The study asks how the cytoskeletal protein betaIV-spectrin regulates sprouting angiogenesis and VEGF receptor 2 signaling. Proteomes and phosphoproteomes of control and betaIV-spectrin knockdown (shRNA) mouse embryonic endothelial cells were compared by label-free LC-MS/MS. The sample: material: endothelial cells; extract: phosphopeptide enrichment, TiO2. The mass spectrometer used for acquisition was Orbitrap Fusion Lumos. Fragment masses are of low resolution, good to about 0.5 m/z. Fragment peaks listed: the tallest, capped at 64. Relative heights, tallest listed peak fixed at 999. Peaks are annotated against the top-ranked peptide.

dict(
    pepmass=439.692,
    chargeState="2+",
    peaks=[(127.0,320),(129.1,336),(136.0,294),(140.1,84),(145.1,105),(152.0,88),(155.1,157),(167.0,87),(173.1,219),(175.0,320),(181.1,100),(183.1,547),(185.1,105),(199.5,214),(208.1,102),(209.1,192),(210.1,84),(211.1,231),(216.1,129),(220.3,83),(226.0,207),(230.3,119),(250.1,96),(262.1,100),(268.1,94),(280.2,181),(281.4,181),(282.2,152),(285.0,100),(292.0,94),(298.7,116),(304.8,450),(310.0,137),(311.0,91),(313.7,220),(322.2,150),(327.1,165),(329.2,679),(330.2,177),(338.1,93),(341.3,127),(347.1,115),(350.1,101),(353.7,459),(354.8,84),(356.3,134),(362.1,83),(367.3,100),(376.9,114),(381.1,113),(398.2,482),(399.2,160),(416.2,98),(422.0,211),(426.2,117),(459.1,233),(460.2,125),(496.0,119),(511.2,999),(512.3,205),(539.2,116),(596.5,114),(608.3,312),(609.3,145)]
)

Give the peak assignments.
175.0: y1 +R, 329.2: y3 +PG, 353.7: y6^2+ +PLS[Phospho], 173.1: b2 +GD, 398.2: y4-H3PO4, 511.2: y5-H3PO4, 608.3: y6-H3PO4, 145.1: a2, 399.2: y4-H3PO4 13C, 512.3: y5-H3PO4 13C

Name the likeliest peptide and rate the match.
GDPLS[Phospho]PGR (0.99)

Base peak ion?
The peak at m/z 511.2 belongs to y5-H3PO4, i.e. the last 5 residues (LSPGR), charge 1+ after loss of phosphoric acid.

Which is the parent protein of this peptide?
Mediator of DNA damage checkpoint protein 1 (Mdc1, Q5PSV9), residues 925 to 932.

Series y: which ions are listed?
y1, y3 and y6.